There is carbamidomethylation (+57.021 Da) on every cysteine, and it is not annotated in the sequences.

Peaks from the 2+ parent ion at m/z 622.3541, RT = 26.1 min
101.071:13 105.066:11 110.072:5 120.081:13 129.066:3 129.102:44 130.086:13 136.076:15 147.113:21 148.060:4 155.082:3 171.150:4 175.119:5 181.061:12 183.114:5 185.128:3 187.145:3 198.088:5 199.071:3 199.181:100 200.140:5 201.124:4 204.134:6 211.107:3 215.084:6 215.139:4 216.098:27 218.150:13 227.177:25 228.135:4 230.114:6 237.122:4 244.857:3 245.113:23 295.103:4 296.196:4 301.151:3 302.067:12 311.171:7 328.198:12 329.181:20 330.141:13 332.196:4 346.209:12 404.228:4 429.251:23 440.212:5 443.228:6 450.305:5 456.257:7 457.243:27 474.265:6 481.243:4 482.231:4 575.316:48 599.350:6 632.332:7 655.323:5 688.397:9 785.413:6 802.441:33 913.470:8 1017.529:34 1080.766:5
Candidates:
#1 LLSQNLTQQAK (confidence 99%)
PTMs: none; Formula: C53H94N16O18; Theoretical neutral mass: 1242.6932 Da; Precursor error: +0.4 ppm; Share of listed intensity explained: 70%; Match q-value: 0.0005; Organism: Mus musculus; Measured neutral mass: 1242.694 Da
Peak assignments: 147.11 is y1, 218.15 is y2, 346.21 is y3, 474.27 is y4, 575.32 is y5, 688.40 is y6, 802.44 is y7, 1017.53 is y9, 227.18 is b2, 129.10 is y1-H2O, 130.09 is y1-NH3, 200.14 is y2-H2O, 201.12 is y2-NH3, 328.20 is y3-H2O, 329.18 is y3-NH3, 456.26 is y4-H2O, 457.24 is y4-NH3, 785.41 is y7-NH3, 913.47 is y8-NH3, 296.20 is b3-H2O, 199.18 is a2, 187.15 is internal-LT-CO, 198.09 is internal-SQ-H2O, 215.14 is internal-LT, 216.10 is internal-SQ, 228.14 is internal-NL, 230.11 is internal-TQ, 330.14 is internal-SQN, 443.23 is internal-LSQN, 101.07 is immonium Q

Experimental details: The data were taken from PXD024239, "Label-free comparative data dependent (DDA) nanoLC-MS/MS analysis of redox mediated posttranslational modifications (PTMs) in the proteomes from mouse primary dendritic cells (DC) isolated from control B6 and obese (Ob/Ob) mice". Sample source (organism): Mus musculus. The proteins had been digested by trypsin. Acquisition instrument: Q Exactive HF.